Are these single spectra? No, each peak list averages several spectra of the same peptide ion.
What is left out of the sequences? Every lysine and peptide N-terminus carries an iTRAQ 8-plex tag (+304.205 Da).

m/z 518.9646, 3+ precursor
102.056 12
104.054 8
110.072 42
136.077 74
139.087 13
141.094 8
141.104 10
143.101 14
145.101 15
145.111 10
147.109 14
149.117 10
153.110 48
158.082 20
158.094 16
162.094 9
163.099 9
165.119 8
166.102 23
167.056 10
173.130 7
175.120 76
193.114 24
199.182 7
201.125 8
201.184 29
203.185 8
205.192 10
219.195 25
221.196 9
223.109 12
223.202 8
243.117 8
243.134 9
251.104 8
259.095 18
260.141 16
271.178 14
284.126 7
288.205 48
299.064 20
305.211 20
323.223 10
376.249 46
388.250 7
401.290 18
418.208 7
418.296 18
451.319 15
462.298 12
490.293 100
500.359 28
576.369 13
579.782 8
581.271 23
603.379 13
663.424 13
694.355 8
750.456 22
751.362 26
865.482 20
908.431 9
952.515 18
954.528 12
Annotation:
175.120	y1 +R
288.205	y2 +L
401.290	y3 +L
500.359	y4 +V
663.424	y5 +Y
750.456	y6 +S
865.482	y7 +D
952.515	y8 +S
376.249	b1 +A
490.293	b2 +N
603.379	b3 +I
158.094	y1-NH3
271.178	y2-NH3
462.298	a2
173.130	internal-IS-CO
201.125	internal-IS
223.109	internal-SY-CO
251.104	internal-SY
136.077	imm Y
305.211	tag ion
Suggested sequence: ANISDSYVLLR 99%
Modifications: only the fixed ones; Formula: C62[13C]7H115N18[15N]O21; Cleavages seen: 10 of 10; From protein: SsrA-binding protein (smpB, P0A832); Protein positions: 49-59; Residues whose order the peaks leave open: none

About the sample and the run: The analysed material came from Escherichia coli. Precursor fragmentation: HCD.